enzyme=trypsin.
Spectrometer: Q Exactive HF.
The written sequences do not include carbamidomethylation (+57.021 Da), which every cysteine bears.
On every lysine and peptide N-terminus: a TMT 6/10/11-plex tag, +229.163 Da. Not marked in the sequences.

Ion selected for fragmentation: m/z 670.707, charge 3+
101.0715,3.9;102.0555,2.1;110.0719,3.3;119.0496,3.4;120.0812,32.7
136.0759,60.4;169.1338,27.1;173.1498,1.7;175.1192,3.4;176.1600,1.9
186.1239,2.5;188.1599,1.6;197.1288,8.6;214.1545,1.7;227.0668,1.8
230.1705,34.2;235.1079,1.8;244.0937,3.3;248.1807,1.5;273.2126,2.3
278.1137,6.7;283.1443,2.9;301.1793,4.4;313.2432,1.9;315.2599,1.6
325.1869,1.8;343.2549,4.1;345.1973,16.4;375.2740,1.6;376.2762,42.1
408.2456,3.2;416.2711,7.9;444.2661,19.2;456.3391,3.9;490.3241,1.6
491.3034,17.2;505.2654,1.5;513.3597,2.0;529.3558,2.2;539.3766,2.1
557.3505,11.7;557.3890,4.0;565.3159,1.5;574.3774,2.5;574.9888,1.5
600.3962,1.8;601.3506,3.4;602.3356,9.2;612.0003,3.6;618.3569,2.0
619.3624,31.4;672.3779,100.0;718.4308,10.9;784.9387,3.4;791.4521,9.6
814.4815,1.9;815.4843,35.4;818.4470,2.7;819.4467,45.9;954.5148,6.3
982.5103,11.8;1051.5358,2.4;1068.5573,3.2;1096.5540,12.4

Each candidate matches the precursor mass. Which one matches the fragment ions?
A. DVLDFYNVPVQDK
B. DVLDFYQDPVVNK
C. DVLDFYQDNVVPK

The answer is A. Matched b and y ion counts: 13 for A, 8 for B and 7 for C.

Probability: 99%
Fragment assignments: Imm-Q 101.0715 | Imm-F 120.0812 | Imm-Y 136.0759 | VP-28 internal 169.1338 | VP internal 197.1288 | tag ion 230.1705 | QD internal 244.0937 | YN internal 278.1137 | y(3)-18(2+) 301.1793 | PVQ internal 325.1869 | b(1) 345.1973 | y(1) 376.2762 | y(5)(2+) 408.2456 | a(2) 416.2711 | b(2) 444.2661 | y(2) 491.3034 | a(3) 529.3558 | b(3) 557.3505 | y(3)-18 601.3506 | y(3)-17 602.3356 | y(3) 619.3624 | b(4) 672.3779 | y(4) 718.4308 | a(5) 791.4521 | y(5) 815.4843 | b(5) 819.4467 | a(6) 954.5148 | b(6) 982.5103 | a(7) 1068.5573 | b(7) 1096.5540